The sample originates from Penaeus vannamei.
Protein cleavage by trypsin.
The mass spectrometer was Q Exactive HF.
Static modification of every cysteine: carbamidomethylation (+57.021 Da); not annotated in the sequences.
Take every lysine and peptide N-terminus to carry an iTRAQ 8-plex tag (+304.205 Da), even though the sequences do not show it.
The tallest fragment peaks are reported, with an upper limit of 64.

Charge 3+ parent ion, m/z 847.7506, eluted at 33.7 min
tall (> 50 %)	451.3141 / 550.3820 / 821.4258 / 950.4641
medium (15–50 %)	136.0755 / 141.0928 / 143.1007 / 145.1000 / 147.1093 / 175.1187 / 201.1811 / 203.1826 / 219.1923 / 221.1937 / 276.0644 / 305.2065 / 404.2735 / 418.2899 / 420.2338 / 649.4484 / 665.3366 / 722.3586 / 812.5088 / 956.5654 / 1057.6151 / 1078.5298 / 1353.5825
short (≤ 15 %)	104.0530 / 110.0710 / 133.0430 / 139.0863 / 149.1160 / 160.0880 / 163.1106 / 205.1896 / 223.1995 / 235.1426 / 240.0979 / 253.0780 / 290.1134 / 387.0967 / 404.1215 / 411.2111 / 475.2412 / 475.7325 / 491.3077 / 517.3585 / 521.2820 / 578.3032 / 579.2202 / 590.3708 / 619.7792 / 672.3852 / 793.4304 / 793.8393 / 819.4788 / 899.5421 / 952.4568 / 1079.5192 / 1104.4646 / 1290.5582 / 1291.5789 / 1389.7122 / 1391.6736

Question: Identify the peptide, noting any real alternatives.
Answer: {"DTGSGVEQCDMTGSYVVK": "high, 99%"}

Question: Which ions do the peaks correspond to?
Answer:
104.05: immonium M
133.04: immonium C(cam)
136.08: immonium Y
276.06: internal-CD
290.11: internal-MTG
404.12: internal-QCD
420.23: b(1)
451.31: y(1)
521.28: b(2)
550.38: y(2)
578.30: b(3)
649.45: y(3)
665.34: b(4)
722.36: b(5)
793.43: a(6)
812.51: y(4)
821.43: b(6)
899.54: y(5)
950.46: b(7)
956.57: y(6)
1057.62: y(7)
1078.53: b(8)
1353.58: b(10)